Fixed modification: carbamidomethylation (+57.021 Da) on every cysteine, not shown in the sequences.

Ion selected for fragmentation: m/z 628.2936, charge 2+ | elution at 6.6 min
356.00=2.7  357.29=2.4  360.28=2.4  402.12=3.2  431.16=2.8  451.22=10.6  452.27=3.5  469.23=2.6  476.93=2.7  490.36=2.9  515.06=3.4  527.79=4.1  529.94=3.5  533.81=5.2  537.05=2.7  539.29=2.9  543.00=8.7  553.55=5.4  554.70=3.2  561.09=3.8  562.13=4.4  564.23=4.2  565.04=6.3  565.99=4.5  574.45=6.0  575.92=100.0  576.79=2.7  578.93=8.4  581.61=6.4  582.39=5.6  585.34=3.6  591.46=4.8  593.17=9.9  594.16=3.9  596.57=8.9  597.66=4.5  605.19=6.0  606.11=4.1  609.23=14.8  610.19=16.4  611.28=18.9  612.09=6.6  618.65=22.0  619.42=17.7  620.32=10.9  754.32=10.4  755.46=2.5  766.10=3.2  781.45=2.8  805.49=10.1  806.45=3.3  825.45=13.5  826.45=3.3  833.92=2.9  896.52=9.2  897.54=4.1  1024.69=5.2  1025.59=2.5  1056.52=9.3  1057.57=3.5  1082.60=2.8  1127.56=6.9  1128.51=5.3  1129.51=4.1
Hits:
1. KACAASTDFER: 0.99
Chemical formula: C51H82N16O19S
Calculated mass: 1254.5663 Da
Mass error: +5.1 ppm
Cleavages seen: 6 of 10
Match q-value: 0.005
Precursor neutral mass: 1254.573 Da
Order taken from the database: S6-D8, F9-R11
Interpreted peaks: [(451.22, "y3"), (754.32, "y6"), (825.45, "y7"), (896.52, "y8"), (1056.52, "y9"), (1127.56, "y10"), (360.28, "b3"), (805.49, "b8"), (452.27, "y3 13C"), (755.46, "y6 13C"), (806.45, "b8 13C"), (826.45, "y7 13C"), (897.54, "y8 13C"), (1057.57, "y9 13C"), (1128.51, "y10 13C")]

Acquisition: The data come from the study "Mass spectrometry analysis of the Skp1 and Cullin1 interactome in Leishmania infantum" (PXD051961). Source species: Leishmania infantum. Conditions of this sample: material: promastigote cells; genotype: 3xmyc-mCherry::CUL1 tagged; treatment: anti-myc pull-down, bait CUL1; extract: anti-myc immunoprecipitate, on-bead tryptic digest. Proteolysis was carried out with trypsin. For these measurements the instrument was LTQ Orbitrap Velos and fragmentation was done by CID. Fragment m/z values are accurate only to about 0.5.